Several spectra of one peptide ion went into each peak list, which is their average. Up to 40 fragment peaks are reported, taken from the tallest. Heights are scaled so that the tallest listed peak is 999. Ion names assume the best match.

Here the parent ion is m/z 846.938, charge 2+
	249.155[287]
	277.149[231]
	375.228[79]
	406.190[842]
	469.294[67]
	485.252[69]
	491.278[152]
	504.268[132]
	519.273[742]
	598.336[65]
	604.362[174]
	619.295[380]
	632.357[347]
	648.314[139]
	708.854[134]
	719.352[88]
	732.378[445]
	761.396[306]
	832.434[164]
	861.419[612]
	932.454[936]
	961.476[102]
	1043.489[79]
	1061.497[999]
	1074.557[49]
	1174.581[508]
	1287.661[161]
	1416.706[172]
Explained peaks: 375.228 y(3); 504.268 y(4); 619.295 y(5); 732.378 y(6); 861.419 y(7); 932.454 y(8); 1061.497 y(9); 1174.581 y(10); 1287.661 y(11); 1416.706 y(12); 708.854 y(12)(2+); 277.149 b(2); 406.190 b(3); 519.273 b(4); 632.357 b(5); 761.396 b(6); 832.434 b(7); 961.476 b(8); 1074.557 b(9); 1043.489 y(9)-H2O; 249.155 a(2); 491.278 a(4); 604.362 a(5); 469.294 IELL internal; 485.252 ELLE internal
Hits:
#1 YIELLEAEIDELSR	99%
PTMs: none
Intensity explained: 97%
Bond coverage: 10 of 13
Order not shown by the fragments: Y1-I2, L12-R14

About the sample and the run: Derived from Zea mays. The technique used to fragment the peptides was CID.